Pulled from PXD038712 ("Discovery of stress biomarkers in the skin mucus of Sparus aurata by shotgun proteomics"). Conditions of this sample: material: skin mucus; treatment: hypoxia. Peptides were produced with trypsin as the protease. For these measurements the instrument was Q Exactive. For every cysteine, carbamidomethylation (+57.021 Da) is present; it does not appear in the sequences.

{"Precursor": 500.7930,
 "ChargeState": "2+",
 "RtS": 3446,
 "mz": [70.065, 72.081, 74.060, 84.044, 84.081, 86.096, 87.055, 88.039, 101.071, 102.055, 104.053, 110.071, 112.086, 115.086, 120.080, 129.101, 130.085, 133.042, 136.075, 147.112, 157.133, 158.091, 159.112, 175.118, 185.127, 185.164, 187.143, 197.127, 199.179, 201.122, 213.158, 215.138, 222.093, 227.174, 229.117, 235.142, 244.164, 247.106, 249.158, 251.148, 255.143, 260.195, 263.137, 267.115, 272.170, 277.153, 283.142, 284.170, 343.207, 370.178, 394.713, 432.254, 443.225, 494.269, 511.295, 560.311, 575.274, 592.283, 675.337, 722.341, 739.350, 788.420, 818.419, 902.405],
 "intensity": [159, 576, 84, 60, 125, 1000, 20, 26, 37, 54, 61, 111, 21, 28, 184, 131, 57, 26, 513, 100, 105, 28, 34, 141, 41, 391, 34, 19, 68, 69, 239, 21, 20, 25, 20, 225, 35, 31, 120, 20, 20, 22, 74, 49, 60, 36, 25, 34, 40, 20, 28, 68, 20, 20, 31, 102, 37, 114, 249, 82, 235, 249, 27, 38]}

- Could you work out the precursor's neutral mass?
  The m/z less the proton mass (1.00728), all multiplied by 2, is 999.571 Da.

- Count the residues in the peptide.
  Its length is 9 residues.

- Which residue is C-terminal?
  K, lysine.

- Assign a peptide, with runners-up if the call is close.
  #1 VLREATSPK (85%)

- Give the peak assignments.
  * 70.07 = imm P
* 72.08 = imm V
* 74.06 = imm T
* 84.04 = imm E-H2O
* 84.08 = imm K-NH3
* 86.10 = imm L/I
* 102.06 = imm E
* 112.09 = imm R-NH3
* 129.10 = y1-H2O
* 130.09 = y1-NH3
* 147.11 = y1
* 185.16 = a2
* 213.16 = b2
* 244.16 = y2
* 394.71 = y7++
* 788.42 = y7

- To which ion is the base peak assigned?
  m/z: 86.096 | Ion: imm L/I | Description: the immonium ion of leucine or isoleucine

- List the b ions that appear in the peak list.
  b2.

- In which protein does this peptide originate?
  Receptor protein-tyrosine kinase (EGFR, A0A671XET8), residues 755 to 763 (shared; other genes: 1).

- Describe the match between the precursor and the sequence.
  +0.2 ppm, based on a calculated m/z of 500.7929.